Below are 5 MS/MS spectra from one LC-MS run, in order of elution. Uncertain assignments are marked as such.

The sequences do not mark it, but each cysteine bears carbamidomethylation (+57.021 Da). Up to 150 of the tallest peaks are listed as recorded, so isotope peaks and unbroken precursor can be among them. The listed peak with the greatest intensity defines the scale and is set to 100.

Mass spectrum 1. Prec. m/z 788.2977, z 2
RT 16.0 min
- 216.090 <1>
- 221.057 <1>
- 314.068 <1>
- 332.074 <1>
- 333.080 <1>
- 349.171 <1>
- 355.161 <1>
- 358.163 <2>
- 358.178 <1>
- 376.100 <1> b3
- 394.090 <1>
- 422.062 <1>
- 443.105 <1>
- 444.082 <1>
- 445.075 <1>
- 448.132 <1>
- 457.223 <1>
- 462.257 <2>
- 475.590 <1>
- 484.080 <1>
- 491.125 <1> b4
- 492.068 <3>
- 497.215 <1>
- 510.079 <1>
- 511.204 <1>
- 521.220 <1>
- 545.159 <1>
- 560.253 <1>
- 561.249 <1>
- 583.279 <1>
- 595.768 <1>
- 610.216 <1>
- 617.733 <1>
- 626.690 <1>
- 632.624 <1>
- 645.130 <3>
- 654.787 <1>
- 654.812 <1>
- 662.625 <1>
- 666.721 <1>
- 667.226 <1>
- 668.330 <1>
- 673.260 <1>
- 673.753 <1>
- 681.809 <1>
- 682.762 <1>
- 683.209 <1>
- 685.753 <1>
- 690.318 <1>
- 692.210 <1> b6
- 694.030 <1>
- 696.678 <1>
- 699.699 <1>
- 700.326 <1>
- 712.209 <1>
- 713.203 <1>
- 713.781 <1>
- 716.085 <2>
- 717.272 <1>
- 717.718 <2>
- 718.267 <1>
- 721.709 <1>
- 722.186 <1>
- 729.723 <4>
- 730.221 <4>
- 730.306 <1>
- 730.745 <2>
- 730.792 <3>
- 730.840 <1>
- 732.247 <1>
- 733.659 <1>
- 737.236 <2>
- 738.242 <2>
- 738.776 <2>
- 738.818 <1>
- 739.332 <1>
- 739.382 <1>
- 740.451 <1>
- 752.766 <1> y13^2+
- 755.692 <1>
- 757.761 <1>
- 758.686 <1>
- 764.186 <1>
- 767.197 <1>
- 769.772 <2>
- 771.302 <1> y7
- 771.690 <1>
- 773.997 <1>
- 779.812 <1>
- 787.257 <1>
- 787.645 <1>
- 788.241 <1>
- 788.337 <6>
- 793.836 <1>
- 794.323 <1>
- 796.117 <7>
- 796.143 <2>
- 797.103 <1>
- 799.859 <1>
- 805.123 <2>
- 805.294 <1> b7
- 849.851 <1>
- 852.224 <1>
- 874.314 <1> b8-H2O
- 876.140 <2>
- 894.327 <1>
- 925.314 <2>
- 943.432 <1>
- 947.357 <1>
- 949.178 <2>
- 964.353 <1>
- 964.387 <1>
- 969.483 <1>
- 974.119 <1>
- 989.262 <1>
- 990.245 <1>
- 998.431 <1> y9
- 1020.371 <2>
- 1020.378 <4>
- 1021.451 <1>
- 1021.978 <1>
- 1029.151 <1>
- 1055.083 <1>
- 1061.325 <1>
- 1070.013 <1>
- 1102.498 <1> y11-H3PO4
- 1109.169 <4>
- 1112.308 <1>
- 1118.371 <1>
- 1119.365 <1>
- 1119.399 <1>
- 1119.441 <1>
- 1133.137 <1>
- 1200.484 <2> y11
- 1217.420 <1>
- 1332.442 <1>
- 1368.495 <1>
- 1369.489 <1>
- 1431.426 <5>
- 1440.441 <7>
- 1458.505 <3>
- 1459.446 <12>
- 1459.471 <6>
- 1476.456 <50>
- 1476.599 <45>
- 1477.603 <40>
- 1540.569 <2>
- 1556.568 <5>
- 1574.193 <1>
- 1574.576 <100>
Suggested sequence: AHS[Phospho]DSNLSAS[Phospho]AAER
Assignment confidence: speculative, 25%
Alternative assignments: AHS[Phospho]DSNLS[Phospho]ASAAER, speculative, 25%; IEDVGS[Phospho]DEEDDSGK as its M+1 isotope, speculative, 5%

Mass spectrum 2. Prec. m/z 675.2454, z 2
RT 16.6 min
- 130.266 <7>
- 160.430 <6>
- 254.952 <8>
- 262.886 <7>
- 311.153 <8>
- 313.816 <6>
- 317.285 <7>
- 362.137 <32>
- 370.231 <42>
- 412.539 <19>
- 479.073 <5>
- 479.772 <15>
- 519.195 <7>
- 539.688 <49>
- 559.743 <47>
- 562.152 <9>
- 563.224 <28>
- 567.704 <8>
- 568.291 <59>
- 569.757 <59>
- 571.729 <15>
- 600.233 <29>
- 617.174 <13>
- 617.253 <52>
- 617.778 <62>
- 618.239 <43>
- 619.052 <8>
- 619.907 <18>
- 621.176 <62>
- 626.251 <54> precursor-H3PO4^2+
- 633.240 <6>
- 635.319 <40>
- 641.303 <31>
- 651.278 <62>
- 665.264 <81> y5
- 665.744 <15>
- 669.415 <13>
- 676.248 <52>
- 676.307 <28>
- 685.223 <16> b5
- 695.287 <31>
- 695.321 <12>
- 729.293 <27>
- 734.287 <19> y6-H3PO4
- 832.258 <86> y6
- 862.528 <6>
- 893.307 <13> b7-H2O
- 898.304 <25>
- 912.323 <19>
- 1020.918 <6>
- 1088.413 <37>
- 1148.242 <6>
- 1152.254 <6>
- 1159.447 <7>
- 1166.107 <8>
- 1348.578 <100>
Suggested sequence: QPEYS[Phospho]PES[Phospho]PR
Assignment confidence: tentative, 50%
Alternative assignments: QPEY[Phospho]SPES[Phospho]PR, speculative, 10%
The doubt is over which residue is modified.

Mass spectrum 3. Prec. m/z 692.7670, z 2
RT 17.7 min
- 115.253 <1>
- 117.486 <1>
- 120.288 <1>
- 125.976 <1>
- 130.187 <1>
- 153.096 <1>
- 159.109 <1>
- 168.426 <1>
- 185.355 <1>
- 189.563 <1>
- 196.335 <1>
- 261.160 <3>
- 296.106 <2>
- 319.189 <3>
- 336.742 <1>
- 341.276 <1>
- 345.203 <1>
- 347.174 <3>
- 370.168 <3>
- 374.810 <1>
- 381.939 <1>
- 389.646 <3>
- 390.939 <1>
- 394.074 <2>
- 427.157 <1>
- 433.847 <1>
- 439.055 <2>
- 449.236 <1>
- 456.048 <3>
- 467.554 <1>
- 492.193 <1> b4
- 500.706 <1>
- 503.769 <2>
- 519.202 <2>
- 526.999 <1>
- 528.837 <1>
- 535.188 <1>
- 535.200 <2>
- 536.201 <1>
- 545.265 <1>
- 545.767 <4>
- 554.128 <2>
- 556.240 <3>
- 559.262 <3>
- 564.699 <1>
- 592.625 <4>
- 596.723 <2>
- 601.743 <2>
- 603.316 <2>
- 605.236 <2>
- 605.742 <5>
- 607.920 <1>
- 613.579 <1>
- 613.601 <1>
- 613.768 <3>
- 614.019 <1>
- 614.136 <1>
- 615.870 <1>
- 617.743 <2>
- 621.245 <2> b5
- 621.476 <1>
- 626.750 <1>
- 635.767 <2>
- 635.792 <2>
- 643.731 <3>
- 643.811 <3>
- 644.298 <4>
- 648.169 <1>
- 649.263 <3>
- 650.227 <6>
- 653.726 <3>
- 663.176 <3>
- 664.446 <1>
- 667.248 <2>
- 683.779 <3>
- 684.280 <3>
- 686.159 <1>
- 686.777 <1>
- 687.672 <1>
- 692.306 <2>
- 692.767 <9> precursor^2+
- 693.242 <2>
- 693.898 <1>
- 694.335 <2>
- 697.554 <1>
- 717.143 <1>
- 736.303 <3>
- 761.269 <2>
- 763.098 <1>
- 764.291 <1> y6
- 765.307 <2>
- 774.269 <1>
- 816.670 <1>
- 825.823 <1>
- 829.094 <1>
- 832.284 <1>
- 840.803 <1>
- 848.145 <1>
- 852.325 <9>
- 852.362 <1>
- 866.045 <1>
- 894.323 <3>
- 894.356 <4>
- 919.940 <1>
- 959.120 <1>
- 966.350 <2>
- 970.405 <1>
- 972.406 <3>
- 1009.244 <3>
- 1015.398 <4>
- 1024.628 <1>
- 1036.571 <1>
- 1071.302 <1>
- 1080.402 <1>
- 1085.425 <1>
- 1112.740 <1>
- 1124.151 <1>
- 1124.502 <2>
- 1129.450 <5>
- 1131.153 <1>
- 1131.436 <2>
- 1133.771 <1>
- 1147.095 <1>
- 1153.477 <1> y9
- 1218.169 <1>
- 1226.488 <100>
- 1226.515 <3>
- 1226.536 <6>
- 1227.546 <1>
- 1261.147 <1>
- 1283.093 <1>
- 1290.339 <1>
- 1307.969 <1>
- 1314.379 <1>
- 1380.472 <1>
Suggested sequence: CAM[Oxidation]LEY[Phospho]TTGSR
Assignment confidence: speculative, 35%
Alternative assignments: CAM[Oxidation]LEYTTGS[Phospho]R, speculative, 10%; CAM[Oxidation]LEYT[Phospho]TGSR, speculative, 10%; CAM[Oxidation]LEYTT[Phospho]GSR, speculative, 5%
The doubt is over which residue is modified.

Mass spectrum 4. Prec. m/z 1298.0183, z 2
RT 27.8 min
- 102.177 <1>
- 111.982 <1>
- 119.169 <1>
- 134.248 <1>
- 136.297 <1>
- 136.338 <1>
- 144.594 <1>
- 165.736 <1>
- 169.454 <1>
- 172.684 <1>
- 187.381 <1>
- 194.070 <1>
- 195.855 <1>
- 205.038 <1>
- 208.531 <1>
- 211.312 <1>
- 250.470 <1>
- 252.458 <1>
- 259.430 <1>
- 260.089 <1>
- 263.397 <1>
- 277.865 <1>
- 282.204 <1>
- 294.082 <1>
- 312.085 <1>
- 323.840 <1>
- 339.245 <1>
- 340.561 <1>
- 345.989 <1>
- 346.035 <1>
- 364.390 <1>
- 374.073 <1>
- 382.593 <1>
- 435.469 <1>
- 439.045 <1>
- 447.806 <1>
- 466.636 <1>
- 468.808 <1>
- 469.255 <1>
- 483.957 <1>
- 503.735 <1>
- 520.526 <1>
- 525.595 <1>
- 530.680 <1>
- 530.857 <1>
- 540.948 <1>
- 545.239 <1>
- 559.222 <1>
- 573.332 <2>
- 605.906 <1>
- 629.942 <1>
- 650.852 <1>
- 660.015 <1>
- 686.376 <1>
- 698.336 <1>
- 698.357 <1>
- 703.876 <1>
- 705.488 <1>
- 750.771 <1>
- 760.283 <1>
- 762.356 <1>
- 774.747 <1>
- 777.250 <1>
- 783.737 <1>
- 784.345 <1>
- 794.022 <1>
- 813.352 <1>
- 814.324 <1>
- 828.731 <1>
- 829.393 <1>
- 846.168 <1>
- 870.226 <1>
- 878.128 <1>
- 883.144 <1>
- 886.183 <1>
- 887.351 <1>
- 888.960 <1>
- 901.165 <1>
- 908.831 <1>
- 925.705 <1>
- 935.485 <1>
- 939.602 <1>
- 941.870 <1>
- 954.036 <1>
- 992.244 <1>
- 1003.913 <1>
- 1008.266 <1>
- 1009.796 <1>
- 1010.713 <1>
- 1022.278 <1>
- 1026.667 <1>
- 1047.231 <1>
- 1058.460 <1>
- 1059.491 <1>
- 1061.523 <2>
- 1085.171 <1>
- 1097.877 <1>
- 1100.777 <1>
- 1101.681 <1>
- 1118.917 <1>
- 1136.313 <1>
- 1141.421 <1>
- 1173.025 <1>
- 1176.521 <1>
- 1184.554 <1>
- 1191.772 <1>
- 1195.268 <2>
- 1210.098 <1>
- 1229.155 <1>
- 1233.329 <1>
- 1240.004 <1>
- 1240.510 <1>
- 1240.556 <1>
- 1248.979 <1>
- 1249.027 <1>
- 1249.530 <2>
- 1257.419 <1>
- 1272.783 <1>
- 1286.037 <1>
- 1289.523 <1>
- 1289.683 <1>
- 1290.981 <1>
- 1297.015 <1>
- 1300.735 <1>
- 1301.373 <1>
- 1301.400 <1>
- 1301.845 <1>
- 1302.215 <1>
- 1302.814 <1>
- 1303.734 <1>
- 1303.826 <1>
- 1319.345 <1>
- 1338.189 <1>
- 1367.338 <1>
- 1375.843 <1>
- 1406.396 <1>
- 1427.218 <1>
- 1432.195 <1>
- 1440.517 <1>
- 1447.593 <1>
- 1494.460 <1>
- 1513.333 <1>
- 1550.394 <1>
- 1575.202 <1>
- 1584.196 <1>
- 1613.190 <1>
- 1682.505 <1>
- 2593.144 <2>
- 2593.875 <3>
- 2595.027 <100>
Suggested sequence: none found

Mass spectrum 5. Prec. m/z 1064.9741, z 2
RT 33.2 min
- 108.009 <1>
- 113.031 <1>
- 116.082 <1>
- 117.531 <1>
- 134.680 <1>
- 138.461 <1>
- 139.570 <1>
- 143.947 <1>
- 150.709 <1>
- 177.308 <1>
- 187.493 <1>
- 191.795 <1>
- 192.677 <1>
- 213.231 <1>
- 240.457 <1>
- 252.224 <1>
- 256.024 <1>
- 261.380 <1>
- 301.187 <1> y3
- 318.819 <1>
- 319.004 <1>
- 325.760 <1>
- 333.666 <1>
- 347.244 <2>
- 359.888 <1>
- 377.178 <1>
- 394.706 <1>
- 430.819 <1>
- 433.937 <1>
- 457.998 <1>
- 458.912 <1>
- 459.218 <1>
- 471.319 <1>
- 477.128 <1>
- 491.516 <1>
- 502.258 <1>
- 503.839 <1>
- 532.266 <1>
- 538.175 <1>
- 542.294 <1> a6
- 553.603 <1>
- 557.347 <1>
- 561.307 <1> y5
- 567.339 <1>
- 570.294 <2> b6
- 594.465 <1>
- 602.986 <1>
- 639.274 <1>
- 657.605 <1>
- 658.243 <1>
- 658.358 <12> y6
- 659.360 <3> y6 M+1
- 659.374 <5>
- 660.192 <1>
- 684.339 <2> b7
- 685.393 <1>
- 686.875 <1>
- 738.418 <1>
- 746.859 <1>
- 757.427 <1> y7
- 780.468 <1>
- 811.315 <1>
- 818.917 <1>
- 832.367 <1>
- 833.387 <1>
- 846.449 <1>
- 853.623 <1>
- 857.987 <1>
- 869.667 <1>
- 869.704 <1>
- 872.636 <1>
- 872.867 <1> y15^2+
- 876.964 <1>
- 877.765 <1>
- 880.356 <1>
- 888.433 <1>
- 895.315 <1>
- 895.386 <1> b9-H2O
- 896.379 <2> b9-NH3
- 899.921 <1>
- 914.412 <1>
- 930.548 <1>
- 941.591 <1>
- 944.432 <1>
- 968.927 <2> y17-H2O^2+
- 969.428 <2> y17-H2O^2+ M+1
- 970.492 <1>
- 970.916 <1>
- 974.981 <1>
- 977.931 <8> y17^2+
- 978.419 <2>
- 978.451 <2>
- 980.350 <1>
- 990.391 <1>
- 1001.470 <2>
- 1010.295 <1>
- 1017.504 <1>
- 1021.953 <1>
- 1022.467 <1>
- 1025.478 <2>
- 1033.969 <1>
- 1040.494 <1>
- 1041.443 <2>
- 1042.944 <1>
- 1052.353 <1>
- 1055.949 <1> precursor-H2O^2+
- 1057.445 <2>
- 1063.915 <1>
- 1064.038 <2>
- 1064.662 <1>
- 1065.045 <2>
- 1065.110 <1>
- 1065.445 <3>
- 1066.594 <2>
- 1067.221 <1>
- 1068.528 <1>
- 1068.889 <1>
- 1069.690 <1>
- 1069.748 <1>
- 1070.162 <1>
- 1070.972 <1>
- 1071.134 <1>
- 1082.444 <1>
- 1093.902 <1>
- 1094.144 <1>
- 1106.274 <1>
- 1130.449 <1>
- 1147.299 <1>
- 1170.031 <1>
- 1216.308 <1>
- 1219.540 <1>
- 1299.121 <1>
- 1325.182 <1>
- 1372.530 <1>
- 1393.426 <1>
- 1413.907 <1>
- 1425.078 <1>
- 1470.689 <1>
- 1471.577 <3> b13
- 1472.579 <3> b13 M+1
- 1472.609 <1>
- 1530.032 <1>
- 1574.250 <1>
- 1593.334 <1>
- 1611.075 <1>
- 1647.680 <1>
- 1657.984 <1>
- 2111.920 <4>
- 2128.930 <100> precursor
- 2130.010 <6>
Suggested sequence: SSPLGQNDNSEY[Phospho]VPM[Oxidation]LPGK
Assignment confidence: tentative, 60%
Alternative assignments: SSPLGQNDNS[Phospho]EYVPM[Oxidation]LPGK, speculative, 30%
The doubt is over which residue is modified.
Organism: Homo sapiens

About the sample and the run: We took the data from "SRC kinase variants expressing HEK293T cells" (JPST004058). The sample material stems from Homo sapiens. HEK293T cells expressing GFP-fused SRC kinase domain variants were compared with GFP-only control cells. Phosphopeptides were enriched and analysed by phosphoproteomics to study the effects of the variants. Sample details: strain: HEK293T; material: cell lysate; extract: TiO2 phosphopeptide enrichment. Protein cleavage by trypsin.